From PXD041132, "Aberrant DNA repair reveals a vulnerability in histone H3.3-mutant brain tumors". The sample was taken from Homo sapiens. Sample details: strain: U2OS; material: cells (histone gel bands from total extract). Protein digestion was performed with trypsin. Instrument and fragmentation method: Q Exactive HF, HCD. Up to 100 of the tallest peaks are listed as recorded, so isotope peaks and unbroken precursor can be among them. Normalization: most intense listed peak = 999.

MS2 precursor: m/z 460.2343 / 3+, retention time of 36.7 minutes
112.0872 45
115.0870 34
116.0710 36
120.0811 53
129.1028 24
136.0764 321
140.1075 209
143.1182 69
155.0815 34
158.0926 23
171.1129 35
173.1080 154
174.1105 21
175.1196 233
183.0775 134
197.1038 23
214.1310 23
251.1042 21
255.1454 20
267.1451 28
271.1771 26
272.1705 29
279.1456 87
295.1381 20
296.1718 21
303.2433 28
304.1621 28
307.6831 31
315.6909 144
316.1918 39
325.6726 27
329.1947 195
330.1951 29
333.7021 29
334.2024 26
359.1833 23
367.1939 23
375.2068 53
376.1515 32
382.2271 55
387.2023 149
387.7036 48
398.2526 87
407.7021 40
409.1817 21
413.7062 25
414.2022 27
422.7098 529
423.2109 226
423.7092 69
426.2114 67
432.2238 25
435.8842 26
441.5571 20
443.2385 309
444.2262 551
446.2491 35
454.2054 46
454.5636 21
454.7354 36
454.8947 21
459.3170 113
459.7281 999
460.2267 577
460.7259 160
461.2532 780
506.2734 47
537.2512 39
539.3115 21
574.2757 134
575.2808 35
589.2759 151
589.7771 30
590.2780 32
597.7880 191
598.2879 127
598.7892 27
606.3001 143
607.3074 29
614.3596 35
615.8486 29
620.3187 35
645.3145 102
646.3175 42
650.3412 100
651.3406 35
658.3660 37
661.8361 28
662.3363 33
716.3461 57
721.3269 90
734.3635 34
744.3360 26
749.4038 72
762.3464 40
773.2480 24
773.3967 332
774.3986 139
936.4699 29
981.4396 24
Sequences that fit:
1. K[Propionyl]GRPYDYNGPR, probability 80%
2. [Propionyl]-KGRPYDYNGPR, probability 5%
Too few site-determining ions to place the modification firmly.
Neutral mass: 1377.681 Da
Explained peaks (best match): 112.0872 is imm R-NH3, 136.0764 is imm Y, 158.0926 is y1-NH3, 175.1196 is y1, 255.1454 is y2-NH3, 272.1705 is y2, 295.1381 is y5-NH3^2, 329.1947 is y3, 330.1951 is y3+i, 376.1515 is int(PYD), 387.2023 is b6^2, 387.7036 is b6^2+i, 398.2526 is b3, 426.2114 is y4-NH3, 443.2385 is y4, 454.5636 is precursor-NH3^3, 454.8947 is precursor-NH3^3+i, 589.2759 is y5-NH3, 590.2780 is y5-NH3+i, 597.7880 is y10^2, 598.2879 is y10^2+i, 598.7892 is y10^2+2i, 606.3001 is y5, 607.3074 is y5+i, 658.3660 is b5, 721.3269 is y6, 773.3967 is b6, 774.3986 is b6+i, 936.4699 is b7, 981.4396 is y8